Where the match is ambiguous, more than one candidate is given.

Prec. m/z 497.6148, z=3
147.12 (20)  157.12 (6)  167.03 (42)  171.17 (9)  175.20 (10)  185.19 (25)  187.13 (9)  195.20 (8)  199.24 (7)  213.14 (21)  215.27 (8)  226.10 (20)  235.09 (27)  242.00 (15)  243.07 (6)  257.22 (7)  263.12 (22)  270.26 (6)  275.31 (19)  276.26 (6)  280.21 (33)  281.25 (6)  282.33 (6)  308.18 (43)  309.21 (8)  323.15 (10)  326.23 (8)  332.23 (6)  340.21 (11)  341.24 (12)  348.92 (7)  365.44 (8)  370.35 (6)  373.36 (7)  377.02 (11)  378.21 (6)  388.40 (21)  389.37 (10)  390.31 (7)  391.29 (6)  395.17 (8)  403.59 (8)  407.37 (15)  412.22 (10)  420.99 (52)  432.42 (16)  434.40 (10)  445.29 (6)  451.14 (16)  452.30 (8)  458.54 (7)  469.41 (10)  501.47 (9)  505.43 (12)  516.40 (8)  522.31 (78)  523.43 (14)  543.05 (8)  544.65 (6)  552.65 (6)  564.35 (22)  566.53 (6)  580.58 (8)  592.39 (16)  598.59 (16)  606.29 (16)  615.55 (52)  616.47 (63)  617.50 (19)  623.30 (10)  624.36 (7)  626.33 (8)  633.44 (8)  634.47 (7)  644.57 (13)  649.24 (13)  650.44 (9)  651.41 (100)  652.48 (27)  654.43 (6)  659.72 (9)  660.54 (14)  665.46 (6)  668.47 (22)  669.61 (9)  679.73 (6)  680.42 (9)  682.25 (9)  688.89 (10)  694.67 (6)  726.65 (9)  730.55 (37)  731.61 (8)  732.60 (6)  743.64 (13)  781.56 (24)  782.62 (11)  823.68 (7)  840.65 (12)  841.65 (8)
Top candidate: (cam)-HLVDEPQNLIKK 0.45 or H(cam)LVDEPQNLIKK 0.40
Labelled peaks (best match):
* 147.12 = y1
* 275.31 = y2
* 388.40 = y3
* 501.47 = y4
* 615.55 = y5
* 743.64 = y6
* 840.65 = y7
* 420.99 = y7^2
* 543.05 = y9^2
* 592.39 = y10^2
* 649.24 = y11^2
* 195.20 = b1
* 308.18 = b2
* 407.37 = b3
* 522.31 = b4
* 651.41 = b5
* 326.23 = b5^2
* 370.35 = y3-18
* 633.44 = b5-18
* 280.21 = a2
* 523.43 = b4 M+1
* 652.48 = b5 M+1
* 841.65 = y7 M+1

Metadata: Species of origin: Ovis aries. Experimental condition: strain: Ile-de-France; material: granulosa cells from preovulatory follicles; fraction: gel band 3. The enzyme used for digestion was trypsin. What were the spectra measured on? LTQ Orbitrap Velos. Expect fragment mass errors of up to 0.5 m/z.